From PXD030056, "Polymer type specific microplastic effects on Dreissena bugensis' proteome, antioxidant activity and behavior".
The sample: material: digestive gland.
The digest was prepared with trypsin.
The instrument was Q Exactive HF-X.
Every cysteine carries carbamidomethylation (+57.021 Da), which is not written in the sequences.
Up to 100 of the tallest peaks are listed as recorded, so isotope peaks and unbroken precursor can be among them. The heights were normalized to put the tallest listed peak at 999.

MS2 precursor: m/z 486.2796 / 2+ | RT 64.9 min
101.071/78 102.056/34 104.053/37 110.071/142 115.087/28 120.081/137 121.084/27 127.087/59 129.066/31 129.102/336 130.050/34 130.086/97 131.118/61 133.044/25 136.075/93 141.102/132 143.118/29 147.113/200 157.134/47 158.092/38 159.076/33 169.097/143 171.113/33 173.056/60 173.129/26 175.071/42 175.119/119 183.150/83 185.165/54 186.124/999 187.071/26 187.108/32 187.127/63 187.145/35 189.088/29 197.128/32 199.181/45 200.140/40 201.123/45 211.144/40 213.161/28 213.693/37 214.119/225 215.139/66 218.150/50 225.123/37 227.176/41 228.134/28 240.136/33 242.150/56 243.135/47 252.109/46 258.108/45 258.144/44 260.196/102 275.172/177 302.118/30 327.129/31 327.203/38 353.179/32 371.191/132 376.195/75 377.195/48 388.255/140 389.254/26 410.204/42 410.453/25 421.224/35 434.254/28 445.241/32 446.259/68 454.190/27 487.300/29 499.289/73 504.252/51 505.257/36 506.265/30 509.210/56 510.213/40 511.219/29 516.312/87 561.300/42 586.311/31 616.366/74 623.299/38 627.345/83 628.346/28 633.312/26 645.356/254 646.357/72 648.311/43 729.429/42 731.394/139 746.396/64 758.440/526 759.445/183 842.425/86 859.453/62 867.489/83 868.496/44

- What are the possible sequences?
  - NVIEQLGAK (99%)

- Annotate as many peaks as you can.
  imm(Q) 101.07, imm(E) 102.06, internal-GA 129.07, y1-H2O 129.10, y1-NH3 130.09, internal-LG-CO 143.12, y1 147.11, internal-LG 171.11, internal-VI-CO 185.17, a2 186.12, a2 13C 187.13, y2-H2O 200.14, y2-NH3 201.12, internal-VI 213.16, b2 214.12, internal-IE-CO 215.14, y2 218.15, internal-IE-H2O 225.12, internal-QL 242.15, internal-IE 243.14, internal-EQ 258.11, y3-NH3 258.14, y3 275.17, b3 327.20, internal-IEQ-H2O 353.18, internal-IEQ 371.19, y4 388.26, y5-NH3 499.29, y5 516.31, y6-H2O 627.35, y6-H2O 13C 628.35, y6 645.36, y6 13C 646.36, y7 758.44, y7 13C 759.45

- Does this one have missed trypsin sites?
  Zero.

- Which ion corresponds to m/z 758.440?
  For m/z 758.440, the assignment is y7: the last 7 residues (IEQLGAK), charge 1+.

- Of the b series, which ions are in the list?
  b2 and b3.

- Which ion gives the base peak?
  mz=186.124; ion=a2; description=the first 2 residues (NV), charge 1+, minus CO